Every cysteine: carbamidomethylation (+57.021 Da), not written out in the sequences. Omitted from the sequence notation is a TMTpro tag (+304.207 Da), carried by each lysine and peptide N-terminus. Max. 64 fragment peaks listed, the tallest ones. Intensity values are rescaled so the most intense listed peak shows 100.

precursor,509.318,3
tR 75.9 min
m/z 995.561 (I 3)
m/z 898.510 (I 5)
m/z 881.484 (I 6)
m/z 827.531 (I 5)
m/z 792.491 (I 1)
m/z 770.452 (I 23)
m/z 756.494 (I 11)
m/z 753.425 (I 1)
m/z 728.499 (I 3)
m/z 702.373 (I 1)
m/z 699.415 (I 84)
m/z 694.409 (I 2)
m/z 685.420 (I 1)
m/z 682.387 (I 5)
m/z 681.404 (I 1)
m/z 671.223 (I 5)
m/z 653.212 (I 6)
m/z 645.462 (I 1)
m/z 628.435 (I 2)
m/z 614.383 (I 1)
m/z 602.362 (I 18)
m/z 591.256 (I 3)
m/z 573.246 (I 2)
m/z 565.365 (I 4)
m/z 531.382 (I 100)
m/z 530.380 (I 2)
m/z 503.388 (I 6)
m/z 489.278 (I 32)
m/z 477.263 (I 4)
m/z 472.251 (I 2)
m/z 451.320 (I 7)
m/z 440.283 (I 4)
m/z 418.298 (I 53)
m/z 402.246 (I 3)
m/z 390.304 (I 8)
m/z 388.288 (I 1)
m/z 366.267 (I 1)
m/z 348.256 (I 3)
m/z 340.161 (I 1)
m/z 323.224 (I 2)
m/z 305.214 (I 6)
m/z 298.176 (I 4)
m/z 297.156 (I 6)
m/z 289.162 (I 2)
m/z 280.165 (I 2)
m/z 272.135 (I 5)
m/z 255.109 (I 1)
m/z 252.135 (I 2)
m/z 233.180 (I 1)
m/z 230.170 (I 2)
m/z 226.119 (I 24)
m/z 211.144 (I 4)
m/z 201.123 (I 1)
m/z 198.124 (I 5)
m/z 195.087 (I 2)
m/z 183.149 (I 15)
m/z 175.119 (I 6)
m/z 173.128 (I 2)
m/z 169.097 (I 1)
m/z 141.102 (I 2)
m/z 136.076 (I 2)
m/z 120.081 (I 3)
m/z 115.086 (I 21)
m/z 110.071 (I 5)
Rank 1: LIPQAPISINR (very high)
Modifications: only the fixed ones
Cleavages seen: 10 of 10
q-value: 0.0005
From protein: 5-taurinomethyluridine-[tRNA] synthase subunit MTO1, mitochondrial (Mto1, A6I1J8)
Residues: 530-540
Protein's organism: Rattus norvegicus
Neutral mass: 1524.932 Da
Residues whose order the peaks leave open: none
Assigned peaks: y1 +R at 175.119; y2 +N at 289.162; y3 +I at 402.246; y4 +S at 489.278; y5 +I at 602.362; y6 +P at 699.415; y7 +A at 770.452; y8 +Q at 898.510; y9 +P at 995.561; b1 +L at 418.298; b2 +I at 531.382; b3 +P at 628.435; b4 +Q at 756.494; b5 +A at 827.531; y2-NH3 at 272.135; y4-NH3 at 472.251; y6-H2O at 681.404; y6-NH3 at 682.387; y7-NH3 at 753.425; y8-NH3 at 881.484; a1 at 390.304; a2 at 503.388; a4 at 728.499; internal AP-CO at 141.102; internal AP at 169.097; internal IS-CO at 173.128; internal IP-CO at 183.149; internal PQ-CO at 198.124; internal IS at 201.123; internal IP at 211.144; internal PQ at 226.119; internal PIS-H2O at 280.165; internal PQA at 297.156; internal PIS at 298.176; whole tag at 305.214

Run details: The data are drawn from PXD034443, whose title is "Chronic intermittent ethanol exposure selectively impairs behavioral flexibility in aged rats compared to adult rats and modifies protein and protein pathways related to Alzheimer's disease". The sample was taken from Rattus norvegicus. Recorded for this sample: material: hippocampus; time: aged (70 weeks old at start); tmt mix: ethanol gavage and water gavage rats; fraction: 5. Digestion protease: trypsin. What were the spectra measured on? Q Exactive HF.